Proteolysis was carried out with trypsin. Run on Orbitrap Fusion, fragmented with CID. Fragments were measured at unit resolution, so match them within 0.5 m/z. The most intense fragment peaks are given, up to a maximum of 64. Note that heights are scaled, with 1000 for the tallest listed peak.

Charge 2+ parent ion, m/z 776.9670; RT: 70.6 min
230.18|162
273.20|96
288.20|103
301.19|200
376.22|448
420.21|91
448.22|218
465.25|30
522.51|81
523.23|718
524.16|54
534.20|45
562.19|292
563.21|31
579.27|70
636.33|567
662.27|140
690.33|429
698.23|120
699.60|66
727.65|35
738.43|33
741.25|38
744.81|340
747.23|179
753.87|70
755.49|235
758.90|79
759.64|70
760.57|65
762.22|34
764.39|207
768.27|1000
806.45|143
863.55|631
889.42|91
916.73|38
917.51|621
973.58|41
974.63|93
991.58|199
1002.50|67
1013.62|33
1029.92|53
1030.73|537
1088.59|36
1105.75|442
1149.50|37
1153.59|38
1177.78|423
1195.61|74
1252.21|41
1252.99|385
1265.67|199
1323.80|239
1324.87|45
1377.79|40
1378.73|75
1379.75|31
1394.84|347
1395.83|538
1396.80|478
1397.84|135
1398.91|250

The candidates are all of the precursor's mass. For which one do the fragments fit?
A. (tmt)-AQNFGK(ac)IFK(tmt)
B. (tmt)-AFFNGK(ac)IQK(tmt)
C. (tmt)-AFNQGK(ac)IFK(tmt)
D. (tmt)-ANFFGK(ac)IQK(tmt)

(tmt)-AFNQGK(ac)IFK(tmt), candidate C.

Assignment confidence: confident
Peaks accounted for:
376.22 → y1
523.23 → y2
636.33 → y3
806.45 → y4
863.55 → y5
991.58 → y6
1105.75 → y7
1252.99 → y8
301.19 → b1
448.22 → b2
562.19 → b3
690.33 → b4
747.23 → b5
917.51 → b6
1030.73 → b7
1177.78 → b8
973.58 → y6-H2O
974.63 → y6-NH3
1088.59 → y7-NH3
1013.62 → b7-NH3
273.20 → a1
420.21 → a2
534.20 → a3
662.27 → a4
889.42 → a6
1002.50 → a7
768.27 → p-H2O++
524.16 → y2 iso1
563.21 → b3 iso1